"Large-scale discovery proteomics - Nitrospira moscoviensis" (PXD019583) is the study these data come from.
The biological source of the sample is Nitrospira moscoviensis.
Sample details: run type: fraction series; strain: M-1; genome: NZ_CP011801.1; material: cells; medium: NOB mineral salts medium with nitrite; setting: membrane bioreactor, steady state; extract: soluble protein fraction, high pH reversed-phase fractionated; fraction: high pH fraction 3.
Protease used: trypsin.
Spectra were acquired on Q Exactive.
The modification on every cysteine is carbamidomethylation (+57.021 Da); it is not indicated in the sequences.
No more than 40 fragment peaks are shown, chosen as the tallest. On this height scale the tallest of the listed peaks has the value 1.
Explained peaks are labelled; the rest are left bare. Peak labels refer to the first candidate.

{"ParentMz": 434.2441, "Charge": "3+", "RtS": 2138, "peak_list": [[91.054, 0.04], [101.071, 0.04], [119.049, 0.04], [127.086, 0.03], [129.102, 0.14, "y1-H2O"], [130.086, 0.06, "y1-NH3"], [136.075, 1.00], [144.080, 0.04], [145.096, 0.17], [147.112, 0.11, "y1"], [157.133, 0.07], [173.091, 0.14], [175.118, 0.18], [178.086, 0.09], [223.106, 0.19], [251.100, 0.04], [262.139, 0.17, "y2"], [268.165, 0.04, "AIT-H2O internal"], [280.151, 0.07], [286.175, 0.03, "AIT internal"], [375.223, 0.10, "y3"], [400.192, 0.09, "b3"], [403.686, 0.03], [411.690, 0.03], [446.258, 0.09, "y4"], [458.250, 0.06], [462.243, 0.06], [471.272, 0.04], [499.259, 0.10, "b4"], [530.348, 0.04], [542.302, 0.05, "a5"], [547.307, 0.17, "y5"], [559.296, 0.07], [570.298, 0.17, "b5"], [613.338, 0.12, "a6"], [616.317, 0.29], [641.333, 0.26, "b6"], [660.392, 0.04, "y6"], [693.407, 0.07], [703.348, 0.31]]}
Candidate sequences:
#1 NREVAAITALDK - 99%
Molecular formula: C55H97N17O19 | Monoisotopic mass: 1299.7147 Da | Precursor error: -3.2 ppm | Share of listed intensity explained: 36% | Bonds covered: 9 of 11 | Protein match: Beta-N-acetylglucosaminidase (nagZ, A0A0K2G6R4) | Position in protein: 290-301 | Species: Nitrospira moscoviensis